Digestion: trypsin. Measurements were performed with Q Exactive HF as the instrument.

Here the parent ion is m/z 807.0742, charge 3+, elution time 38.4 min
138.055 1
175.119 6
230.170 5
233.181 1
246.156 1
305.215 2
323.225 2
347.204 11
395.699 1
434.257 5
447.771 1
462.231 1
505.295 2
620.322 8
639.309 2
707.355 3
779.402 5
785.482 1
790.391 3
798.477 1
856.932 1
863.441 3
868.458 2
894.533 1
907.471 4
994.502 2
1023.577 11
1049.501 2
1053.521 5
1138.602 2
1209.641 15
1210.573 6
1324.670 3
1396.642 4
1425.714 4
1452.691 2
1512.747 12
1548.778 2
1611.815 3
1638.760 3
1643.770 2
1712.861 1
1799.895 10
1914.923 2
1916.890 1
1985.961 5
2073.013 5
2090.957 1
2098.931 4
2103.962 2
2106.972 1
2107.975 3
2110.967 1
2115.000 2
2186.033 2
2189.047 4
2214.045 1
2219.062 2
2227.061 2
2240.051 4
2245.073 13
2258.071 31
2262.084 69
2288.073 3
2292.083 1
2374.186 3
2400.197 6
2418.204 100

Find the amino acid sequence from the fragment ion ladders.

The precursor at m/z 807.0742 with charge 3+ has a neutral mass of 2418.201 Da.

The y series is read from the C-terminus and starts from water plus a proton (19.018):
y1 175.119: +156.101 = R
y2 246.156: +71.037 = A
y3 347.204: +101.048 = T
y4 462.231: +115.027 = D
y5 894.533: +432.302 = K(+304.21)
y6 1023.577: +129.044 = E
y7 1138.602: +115.025 = D
y8 1209.641: +71.039 = A
y9 1324.670: +115.029 = D
y10 1425.714: +101.044 = T
y11 1512.747: +87.033 = S
y12 1611.815: +99.068 = V
y13 1712.861: +101.046 = T
y14 1799.895: +87.034 = S
y15 1914.923: +115.028 = D
y16 1985.961: +71.038 = A
Delta (MH+ - last y): 433.25 = E with the terminal +304.21

Starting from a proton (1.007), the b series reads from the N-terminus:
b1 434.257: +433.250 = E with the terminal +304.21
b2 505.295: +71.038 = A
b3 620.322: +115.027 = D
b4 707.355: +87.033 = S
b6 907.471: +200.116 = possibly L/I + S, or T + V (order not shown)
b7 994.502: +87.031 = S
b9 1210.573: +216.071 = possibly D + T, or E + S (order not shown)
b? 1396.642: +186.069 = possibly W, or A + D, or E + G (order not shown)
b? 2073.013: +676.371 = an unread stretch
From the last b ion to the whole peptide (MH+ - H2O): 328.18 = an unread stretch

[TMTpro]-EADSTVSTDADEK[TMTpro]DTAR matches; calculated mass 2418.201 Da.

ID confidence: 99%
Annotation: 175.119 = y(1), 246.156 = y(2), 305.215 = intact tag, 347.204 = y(3), 434.257 = b(1), 447.771 = y(5)++, 462.231 = y(4), 505.295 = b(2), 620.322 = b(3), 707.355 = b(4), 790.391 = b(5)-H2O, 856.932 = y(13)++, 894.533 = y(5), 907.471 = b(6), 994.502 = b(7), 1023.577 = y(6), 1138.602 = y(7), 1209.641 = y(8), 1210.573 = b(9), 1324.670 = y(9), 1396.642 = b(11), 1425.714 = y(10), 1512.747 = y(11), 1611.815 = y(12), 1712.861 = y(13), 1799.895 = y(14), 1914.923 = y(15), 1985.961 = y(16), 2073.013 = b(14)